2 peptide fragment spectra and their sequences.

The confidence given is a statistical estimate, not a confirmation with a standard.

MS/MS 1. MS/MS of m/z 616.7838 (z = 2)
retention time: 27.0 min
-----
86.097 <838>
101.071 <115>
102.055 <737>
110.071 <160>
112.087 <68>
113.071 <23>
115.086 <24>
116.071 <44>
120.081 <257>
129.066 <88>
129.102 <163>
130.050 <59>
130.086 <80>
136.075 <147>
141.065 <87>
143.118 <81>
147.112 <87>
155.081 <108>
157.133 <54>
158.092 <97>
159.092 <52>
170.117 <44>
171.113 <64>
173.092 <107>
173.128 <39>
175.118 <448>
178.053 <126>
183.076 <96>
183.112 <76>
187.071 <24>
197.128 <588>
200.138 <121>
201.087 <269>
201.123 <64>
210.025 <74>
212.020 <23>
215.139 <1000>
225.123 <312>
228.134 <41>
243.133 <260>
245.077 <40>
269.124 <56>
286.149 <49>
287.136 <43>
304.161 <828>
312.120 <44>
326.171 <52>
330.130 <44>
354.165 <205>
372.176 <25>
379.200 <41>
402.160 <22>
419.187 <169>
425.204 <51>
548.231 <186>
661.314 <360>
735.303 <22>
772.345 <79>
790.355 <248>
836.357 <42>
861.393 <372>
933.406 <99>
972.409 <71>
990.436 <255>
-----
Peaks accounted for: 86.097 is L/I immonium | 102.055 is a1 | 112.087 is R-17 immonium | 158.092 is y1-17 | 173.092 is int. EA-28 | 175.118 is y1 | 183.076 is int. EA-18 | 201.087 is int. EA | 215.139 is a2 | 225.123 is b2-18 | 243.133 is b2 | 245.077 is int. ED | 286.149 is y2-18 | 287.136 is y2-17 | 304.161 is y2 | 312.120 is int. EAE-18 | 330.130 is int. EAE | 354.165 is b3-18 | 372.176 is b3 | 402.160 is y3-17 | 419.187 is y3 | 425.204 is b4-18 | 548.231 is y4 | 661.314 is y5 | 772.345 is y6-18 | 790.355 is y6 | 861.393 is y7 | 990.436 is y8
Matches:
- ELEAELEDER: secure
Modifications: none; Chemical formula: C50H81N13O23; Calculated monoisotopic mass: 1231.5568 Da; Bond coverage: 8 of 9; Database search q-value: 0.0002; From protein: Myosin-10 (Myh10, Q61879); Location: 1600-1609

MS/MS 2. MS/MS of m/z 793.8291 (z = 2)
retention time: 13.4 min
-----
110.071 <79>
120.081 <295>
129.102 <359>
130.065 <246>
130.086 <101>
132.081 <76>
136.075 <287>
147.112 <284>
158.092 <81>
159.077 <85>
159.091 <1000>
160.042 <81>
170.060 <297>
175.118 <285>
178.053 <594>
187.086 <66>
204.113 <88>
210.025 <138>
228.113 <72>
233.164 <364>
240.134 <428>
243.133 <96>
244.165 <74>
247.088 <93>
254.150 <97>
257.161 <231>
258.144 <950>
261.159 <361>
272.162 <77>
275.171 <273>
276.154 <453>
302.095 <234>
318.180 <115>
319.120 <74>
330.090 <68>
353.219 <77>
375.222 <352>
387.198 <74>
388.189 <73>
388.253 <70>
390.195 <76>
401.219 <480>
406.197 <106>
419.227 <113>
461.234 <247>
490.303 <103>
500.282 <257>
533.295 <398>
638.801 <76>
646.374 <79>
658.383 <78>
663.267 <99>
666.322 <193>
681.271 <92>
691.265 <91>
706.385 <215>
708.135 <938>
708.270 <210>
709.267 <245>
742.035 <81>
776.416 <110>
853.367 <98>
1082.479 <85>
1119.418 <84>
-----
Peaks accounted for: 129.102 is y1-18 | 130.086 is y1-17 | 136.075 is Y immonium | 147.112 is y1 | 159.091 is W immonium | 257.161 is y2-18 | 258.144 is y2-17 | 275.171 is y2 | 302.095 is int. DAD | 319.120 is a2 | 390.195 is y3 | 461.234 is y4 | 853.367 is y7 | 1082.479 is y9
Matches:
- WC[Carbamidomethyl]GTTQNYDADQK: probable
Modifications: carbamidomethylation on C2; Chemical formula: C66H95N19O25S; Calculated monoisotopic mass: 1585.6467 Da; Bond coverage: 6 of 12; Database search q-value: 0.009; From protein: Fibronectin (Fn1, P11276); Location: 445-457

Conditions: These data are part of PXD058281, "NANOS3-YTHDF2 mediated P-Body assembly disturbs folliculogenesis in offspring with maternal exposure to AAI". The material is from Mus musculus. The digest was prepared with trypsin. Instrument and fragmentation method: Q Exactive HF, HCD.